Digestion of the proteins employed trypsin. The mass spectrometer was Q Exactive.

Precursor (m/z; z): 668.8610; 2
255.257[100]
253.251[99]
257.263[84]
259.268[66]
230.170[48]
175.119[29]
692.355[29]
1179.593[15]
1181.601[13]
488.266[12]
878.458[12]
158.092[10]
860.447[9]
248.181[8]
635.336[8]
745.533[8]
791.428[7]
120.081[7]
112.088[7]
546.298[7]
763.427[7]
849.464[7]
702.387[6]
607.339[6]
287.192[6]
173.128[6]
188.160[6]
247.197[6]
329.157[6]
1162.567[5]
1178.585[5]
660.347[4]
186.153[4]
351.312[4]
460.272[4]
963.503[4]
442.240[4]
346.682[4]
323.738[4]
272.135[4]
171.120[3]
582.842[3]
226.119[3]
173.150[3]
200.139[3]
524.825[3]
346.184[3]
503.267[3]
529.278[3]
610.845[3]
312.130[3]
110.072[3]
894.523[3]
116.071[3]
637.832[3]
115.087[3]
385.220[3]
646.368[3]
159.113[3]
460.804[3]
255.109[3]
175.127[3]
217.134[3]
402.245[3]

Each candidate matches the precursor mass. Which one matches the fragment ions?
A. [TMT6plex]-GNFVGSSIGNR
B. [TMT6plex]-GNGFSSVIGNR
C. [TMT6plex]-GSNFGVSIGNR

Option: C; peptide: [TMT6plex]-GSNFGVSIGNR.

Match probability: 99%
Ion assignments: 112.088 -> Imm-R-17, 120.081 -> Imm-F, 158.092 -> y1-17, 175.119 -> y1, 230.170 -> whole tag, 272.135 -> y2-17, 287.192 -> b1, 329.157 -> y3-17, 346.184 -> y3, 442.240 -> y4-17, 460.272 -> a3, 488.266 -> b3, 529.278 -> y5-17, 546.298 -> y5, 607.339 -> a4, 635.336 -> b4, 660.347 -> p-17^2, 692.355 -> b5, 702.387 -> y7, 763.427 -> a6, 791.428 -> b6, 849.464 -> y8, 860.447 -> b7-18, 878.458 -> b7, 963.503 -> y9